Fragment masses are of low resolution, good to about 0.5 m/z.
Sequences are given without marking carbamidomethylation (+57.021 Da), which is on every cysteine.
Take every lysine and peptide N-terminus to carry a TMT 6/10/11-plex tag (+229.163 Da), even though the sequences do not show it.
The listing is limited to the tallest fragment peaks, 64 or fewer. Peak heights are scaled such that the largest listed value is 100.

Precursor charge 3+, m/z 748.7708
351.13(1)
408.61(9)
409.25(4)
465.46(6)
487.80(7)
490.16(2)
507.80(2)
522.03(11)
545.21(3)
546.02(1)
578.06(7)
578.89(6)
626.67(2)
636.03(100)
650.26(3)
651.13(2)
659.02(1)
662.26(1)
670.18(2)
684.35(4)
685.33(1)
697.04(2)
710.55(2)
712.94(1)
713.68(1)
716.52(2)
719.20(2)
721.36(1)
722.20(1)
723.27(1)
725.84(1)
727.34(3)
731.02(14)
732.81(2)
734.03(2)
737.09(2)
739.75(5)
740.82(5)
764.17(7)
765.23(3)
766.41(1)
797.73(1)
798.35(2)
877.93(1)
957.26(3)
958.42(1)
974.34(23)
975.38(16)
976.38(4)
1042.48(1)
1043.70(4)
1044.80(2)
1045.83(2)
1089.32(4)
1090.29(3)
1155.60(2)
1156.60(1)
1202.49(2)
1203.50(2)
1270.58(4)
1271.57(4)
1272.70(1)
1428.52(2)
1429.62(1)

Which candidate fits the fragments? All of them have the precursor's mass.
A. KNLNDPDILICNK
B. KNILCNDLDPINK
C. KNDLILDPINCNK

KNDLILDPINCNK, labeled C. Matched b and y ions stand at 9 for A, 9 for B and 22 for C.

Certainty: 99%
Ions assigned: 408.61 is b3²⁺, 487.80 is y6²⁺, 522.03 is b5²⁺, 545.21 is y7²⁺, 636.03 is b7²⁺, 650.26 is y3, 740.82 is b9²⁺, 764.17 is y4, 765.23 is y4 13C, 974.34 is y6, 975.38 is y6 13C, 1089.32 is y7, 1090.29 is y7 13C, 1270.58 is b7